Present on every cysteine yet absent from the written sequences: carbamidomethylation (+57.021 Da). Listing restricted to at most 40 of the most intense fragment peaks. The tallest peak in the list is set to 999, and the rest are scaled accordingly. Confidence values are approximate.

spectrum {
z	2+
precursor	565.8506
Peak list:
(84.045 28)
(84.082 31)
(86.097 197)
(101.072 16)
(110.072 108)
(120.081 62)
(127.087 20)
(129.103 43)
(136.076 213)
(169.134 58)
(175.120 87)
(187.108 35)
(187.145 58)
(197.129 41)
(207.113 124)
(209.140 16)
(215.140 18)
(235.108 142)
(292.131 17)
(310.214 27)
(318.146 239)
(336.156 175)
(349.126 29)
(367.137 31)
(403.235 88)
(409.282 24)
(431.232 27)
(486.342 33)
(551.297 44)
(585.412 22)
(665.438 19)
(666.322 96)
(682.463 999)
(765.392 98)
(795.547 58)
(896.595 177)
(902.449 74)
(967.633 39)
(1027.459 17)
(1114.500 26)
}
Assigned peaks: 175.120 (y1); 486.342 (y4); 585.412 (y5); 682.463 (y6); 795.547 (y7); 896.595 (y8); 967.633 (y9); 235.108 (b2); 336.156 (b3); 665.438 (y6-17); 318.146 (b3-18); 431.232 (b4-18); 207.113 (a2); 169.134 (internal PV-28); 187.145 (internal TI-28); 197.129 (internal PV); 215.140 (internal TI); 310.214 (internal IPV); 409.282 (internal PVLV); 86.097 (L/I immonium); 136.076 (Y immonium)
Best candidate: YATIPVLVVR
Estimated probability: 0.99
PTMs: none; Formula: C54H91N13O13; Theoretical neutral mass: 1129.6859 Da; Mass error: +0.6 ppm; Matched intensity: 76%; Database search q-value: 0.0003; Neutral mass: 1129.687 Da

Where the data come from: This one is from Enterobacter cloacae. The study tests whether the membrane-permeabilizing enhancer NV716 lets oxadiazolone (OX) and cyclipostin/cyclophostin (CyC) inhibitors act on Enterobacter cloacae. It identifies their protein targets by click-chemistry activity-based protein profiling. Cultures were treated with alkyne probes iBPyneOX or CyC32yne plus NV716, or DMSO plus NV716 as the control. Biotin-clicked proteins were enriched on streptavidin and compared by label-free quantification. Conditions of this sample: strain: ATCC 23355; material: cell lysate; extract: streptavidin enrichment of click-labelled proteins. Protease for the digest: trypsin. Instrument | Q Exactive Plus. These are deconvoluted peaks, so an ion of higher charge, the precursor included, can appear at its 1+ m/z.